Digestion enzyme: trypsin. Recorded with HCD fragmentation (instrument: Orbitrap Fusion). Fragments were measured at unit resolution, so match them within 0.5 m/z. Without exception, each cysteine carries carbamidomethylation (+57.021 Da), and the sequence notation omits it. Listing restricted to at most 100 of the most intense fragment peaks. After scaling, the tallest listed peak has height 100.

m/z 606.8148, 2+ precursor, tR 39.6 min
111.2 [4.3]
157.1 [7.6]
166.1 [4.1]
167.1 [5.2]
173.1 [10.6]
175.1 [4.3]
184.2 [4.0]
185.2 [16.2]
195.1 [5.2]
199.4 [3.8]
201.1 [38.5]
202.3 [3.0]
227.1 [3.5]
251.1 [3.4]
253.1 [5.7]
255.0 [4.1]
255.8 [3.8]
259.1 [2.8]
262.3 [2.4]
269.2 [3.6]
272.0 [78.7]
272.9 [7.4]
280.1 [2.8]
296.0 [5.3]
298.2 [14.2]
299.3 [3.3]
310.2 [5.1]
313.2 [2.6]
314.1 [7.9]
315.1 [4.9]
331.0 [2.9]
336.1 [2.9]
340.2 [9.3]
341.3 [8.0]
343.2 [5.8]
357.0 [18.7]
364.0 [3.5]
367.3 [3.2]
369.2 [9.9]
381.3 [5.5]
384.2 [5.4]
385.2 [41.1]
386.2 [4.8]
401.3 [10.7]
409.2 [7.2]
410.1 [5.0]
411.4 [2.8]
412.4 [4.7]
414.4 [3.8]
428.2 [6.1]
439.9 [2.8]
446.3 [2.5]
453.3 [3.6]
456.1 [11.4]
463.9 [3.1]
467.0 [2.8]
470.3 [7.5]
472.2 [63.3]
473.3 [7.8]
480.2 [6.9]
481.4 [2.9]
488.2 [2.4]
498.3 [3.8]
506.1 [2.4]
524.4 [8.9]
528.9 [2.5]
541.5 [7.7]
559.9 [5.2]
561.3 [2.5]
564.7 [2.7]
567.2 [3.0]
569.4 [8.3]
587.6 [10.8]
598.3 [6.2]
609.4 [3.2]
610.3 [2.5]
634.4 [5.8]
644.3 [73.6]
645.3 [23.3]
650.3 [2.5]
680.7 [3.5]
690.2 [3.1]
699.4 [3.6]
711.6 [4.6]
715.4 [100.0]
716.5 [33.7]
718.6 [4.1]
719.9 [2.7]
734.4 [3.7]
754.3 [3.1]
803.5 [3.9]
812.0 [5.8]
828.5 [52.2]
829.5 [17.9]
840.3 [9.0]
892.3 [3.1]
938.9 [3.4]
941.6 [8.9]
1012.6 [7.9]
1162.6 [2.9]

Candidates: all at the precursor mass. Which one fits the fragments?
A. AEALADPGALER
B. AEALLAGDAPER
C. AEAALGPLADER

The peptide is AEALLAGDAPER (B). Matched fragment ions of the b and y series: 10 for A, 16 for B and 8 for C.

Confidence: 99%
Peak assignments:
173.1  a2
175.1  y1
201.1  b2
272.0  b3
367.3  b4-H2O
385.2  b4
386.2  b4 isotope
401.3  y3
470.3  a5
472.2  y4
473.3  y4 isotope
498.3  b5
569.4  b6
644.3  y6
645.3  y6 isotope
715.4  y7
716.5  y7 isotope
828.5  y8
829.5  y8 isotope
941.6  y9
1012.6  y10